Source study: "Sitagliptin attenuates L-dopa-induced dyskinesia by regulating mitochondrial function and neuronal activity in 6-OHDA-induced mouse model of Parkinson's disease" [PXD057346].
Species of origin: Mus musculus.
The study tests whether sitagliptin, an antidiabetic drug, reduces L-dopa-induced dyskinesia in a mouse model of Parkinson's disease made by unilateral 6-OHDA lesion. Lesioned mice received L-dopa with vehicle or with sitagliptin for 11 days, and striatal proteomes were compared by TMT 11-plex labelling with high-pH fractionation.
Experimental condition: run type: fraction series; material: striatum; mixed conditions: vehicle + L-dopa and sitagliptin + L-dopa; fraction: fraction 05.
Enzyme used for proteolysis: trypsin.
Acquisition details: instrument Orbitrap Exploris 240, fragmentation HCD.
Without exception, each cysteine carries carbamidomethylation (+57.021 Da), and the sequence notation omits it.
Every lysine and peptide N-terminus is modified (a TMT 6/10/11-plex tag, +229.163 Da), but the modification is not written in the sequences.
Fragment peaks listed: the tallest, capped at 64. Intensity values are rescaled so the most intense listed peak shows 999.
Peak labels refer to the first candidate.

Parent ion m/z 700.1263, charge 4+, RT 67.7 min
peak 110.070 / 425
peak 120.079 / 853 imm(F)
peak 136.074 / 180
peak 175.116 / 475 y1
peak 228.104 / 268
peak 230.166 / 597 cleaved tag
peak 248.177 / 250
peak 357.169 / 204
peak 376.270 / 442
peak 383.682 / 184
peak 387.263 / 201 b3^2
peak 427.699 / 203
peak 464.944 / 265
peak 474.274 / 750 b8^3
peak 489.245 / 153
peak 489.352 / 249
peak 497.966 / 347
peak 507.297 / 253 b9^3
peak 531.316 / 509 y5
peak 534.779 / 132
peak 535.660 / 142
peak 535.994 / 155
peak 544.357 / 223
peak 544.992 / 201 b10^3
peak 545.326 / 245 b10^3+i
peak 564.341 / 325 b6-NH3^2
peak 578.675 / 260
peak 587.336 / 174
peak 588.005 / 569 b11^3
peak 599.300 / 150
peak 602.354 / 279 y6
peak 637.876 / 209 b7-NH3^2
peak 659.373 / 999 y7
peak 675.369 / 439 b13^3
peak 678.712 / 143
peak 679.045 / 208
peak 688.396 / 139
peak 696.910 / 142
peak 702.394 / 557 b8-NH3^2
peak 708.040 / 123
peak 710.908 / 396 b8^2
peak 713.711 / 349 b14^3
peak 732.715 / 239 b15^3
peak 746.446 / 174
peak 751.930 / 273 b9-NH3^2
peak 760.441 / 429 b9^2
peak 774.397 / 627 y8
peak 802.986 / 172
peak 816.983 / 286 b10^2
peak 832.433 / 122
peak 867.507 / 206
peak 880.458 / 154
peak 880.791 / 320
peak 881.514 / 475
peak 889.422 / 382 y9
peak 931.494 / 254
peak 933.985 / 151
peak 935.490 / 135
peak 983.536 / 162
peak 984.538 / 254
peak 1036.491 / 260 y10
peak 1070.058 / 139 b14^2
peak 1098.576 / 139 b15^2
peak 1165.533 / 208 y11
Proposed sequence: KVSSQRFEVIEFDDGAGSVLR - 99%
PTMs: only the fixed ones | Precursor mass error: -14.8 ppm | Explained intensity: 59% | Bonds covered: 11 of 20 | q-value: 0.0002 | Protein match: Receptor-type tyrosine-protein phosphatase F (Ptprf, A2A8L5) | Order taken from the database: K1-S3, S4-E8, G17-L20